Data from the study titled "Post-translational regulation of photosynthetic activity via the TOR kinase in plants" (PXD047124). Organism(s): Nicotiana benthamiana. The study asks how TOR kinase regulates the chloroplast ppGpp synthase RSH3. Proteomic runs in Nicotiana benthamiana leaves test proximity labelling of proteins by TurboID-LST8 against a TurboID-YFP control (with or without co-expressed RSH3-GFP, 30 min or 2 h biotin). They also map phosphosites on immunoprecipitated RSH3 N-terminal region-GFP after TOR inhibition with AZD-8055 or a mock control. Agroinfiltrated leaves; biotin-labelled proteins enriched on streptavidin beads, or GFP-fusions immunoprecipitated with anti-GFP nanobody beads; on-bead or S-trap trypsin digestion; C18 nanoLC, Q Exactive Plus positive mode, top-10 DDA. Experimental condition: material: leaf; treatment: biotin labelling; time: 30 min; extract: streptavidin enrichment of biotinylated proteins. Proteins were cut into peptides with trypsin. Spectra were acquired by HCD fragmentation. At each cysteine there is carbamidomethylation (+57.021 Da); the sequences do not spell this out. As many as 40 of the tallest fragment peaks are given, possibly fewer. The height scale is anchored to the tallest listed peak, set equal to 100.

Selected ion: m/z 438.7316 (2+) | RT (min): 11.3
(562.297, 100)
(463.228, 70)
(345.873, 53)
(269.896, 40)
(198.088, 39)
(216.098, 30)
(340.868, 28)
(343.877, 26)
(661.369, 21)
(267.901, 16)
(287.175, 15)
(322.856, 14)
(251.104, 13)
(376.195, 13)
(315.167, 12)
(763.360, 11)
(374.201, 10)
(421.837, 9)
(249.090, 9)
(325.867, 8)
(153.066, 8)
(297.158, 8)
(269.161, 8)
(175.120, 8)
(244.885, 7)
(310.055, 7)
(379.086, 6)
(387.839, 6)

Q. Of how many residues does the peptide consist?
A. The peptide is 10 residues long.

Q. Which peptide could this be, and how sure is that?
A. GSAVVSGGSR [high, 99%]

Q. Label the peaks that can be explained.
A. 175.120 [y1], 376.195 [y4], 463.228 [y5], 562.297 [y6], 661.369 [y7], 216.098 [b3], 315.167 [b4], 198.088 [b3-H2O], 297.158 [b4-H2O], 287.175 [a4]

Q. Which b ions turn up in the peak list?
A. b3 and b4.

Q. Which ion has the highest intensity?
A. The ion y6 gives the peak at m/z 562.297; it corresponds to the last 6 residues (VSGGSR), charge 1+.